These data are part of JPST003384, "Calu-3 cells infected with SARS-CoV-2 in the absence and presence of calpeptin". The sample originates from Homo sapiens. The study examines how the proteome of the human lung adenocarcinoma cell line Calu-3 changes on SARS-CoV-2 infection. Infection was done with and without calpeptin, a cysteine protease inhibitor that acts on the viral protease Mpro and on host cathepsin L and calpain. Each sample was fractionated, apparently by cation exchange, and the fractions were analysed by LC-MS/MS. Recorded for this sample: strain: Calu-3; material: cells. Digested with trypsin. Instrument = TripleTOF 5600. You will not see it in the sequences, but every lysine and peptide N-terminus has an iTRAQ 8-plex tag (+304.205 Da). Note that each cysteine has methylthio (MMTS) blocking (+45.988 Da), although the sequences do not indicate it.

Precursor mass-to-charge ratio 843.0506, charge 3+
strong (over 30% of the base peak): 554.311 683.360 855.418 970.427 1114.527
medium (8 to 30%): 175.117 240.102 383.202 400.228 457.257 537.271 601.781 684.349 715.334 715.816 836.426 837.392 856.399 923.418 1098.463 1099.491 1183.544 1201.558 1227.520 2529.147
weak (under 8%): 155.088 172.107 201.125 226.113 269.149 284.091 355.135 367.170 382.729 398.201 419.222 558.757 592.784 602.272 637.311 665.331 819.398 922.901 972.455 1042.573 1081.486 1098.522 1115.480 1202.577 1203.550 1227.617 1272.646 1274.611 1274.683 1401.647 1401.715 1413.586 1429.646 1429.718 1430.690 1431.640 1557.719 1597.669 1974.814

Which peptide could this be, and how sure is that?
  MREDYDSVEQDGDEPGPQR: 99%

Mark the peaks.
mz,ion
175.117,y1
383.202,y3-NH3
400.228,y3
457.257,y4
537.271,y5-NH3
554.311,y5
665.331,y6-H2O
683.360,y6
715.334,b9(2+)
819.398,b4-NH3
836.426,b4
837.392,y8-H2O
922.901,b13(2+)
970.427,y9
1098.463,y10
1114.527,b6
1183.544,b7-H2O
1201.558,b7
1227.520,y11
1429.646,b9
1557.719,b10

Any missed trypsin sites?
Count: 1. Location: after R2.